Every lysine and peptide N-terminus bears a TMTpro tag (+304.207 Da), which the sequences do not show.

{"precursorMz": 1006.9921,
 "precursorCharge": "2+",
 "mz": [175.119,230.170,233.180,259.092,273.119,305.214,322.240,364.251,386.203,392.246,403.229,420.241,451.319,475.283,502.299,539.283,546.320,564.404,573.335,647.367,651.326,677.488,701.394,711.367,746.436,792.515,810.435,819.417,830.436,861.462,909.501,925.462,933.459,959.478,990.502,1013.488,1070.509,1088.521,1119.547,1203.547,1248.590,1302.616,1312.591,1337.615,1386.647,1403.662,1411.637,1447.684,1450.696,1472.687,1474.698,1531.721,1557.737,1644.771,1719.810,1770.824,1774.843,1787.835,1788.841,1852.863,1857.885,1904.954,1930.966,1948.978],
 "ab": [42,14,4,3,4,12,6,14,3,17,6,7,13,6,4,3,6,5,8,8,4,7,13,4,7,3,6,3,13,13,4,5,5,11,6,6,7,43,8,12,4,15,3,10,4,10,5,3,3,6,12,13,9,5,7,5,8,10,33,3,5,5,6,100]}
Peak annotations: y1 +R = 175.12; y3 +LD = 403.23; y4 +V = 502.30; y5 +A = 573.34; y6 +Q = 701.39; y7 +E = 830.44; y8 +E = 959.48; y9 +E = 1088.52; y10 +D = 1203.55; y11 +V = 1302.62; y12 +T = 1403.66; y13 +A = 1474.70; b1 +S = 392.25; b2 +M[Oxidation] = 539.28; b4 +AT = 711.37; b5 +V = 810.44; b6 +D = 925.46; b9 +EEE = 1312.59; y2-NH3 = 273.12; y3-NH3 = 386.20; y9-H2O = 1070.51; y12-NH3 = 1386.65; y14-CH4SO = 1557.74; b2-CH4SO = 475.28; b3-CH4SO = 546.32; b4-CH4SO = 647.37; b5-CH4SO = 746.44; b6-CH4SO = 861.46; b7-CH4SO = 990.50; b8-CH4SO = 1119.55; b9-CH4SO = 1248.59; b11-CH4SO = 1447.68; a1 = 364.25; int(EE) = 259.09; whole tag = 305.21
Peptide call: SM[Oxidation]ATVDEEEQAVLDR
Confidence in the match: confident, 99%
Elemental formula: C76[13C]7H138N20[15N]2O33S; Calculated mass: 2011.9693 Da; Error: +0.2 ppm; Share of listed intensity explained: 53%; Cleavages seen: 13 of 14; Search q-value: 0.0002; Protein: NudC domain-containing protein 3 (Nudcd3, Q8R1N4); Location: 295-309; Taxon: Mus musculus; Neutral mass: 2011.970 Da; Order not fixed by the main ion series: L13-D14

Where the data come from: Derived from Mus musculus. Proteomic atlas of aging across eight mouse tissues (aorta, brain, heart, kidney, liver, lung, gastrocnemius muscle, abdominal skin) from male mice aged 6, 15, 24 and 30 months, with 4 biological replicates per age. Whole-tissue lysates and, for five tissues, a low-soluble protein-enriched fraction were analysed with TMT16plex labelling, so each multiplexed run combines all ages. Sample details: strain: C57BL/6J; genotype: wild type; mixed in run: ages 6, 15, 24 and 30 months. Digested with trypsin. Instrument = Orbitrap Fusion Lumos.